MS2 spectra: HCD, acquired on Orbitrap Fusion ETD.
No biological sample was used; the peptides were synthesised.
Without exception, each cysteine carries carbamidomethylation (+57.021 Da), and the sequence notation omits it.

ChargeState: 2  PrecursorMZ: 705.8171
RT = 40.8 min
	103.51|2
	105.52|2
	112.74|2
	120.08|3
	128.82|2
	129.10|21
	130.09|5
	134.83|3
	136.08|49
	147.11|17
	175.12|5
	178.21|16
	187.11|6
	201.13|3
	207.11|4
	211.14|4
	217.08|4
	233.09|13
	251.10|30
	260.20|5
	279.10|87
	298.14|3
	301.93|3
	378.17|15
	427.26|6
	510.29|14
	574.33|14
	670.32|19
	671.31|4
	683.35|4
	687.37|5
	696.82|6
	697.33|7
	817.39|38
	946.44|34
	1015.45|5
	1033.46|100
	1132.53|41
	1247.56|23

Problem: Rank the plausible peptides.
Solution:
#1 YDVSEFCSYIK: 99%

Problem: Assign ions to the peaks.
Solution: 147.11 y1, 260.20 y2, 510.29 y4, 670.32 y5, 817.39 y6, 946.44 y7, 1033.46 y8, 1132.53 y9, 1247.56 y10, 279.10 b2, 378.17 b3, 129.10 y1-H2O, 130.09 y1-NH3, 1015.45 y8-H2O, 251.10 a2, 187.11 internal VS, 217.08 internal SE, 120.08 imm(F), 136.08 imm(Y)

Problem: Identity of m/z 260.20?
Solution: m/z 260.20 = y2; the last 2 residues (IK), charge 1+.

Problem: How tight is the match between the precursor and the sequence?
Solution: By calculation the m/z is 705.8159, which means an error of +1.6 ppm.

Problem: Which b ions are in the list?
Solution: b2 and b3.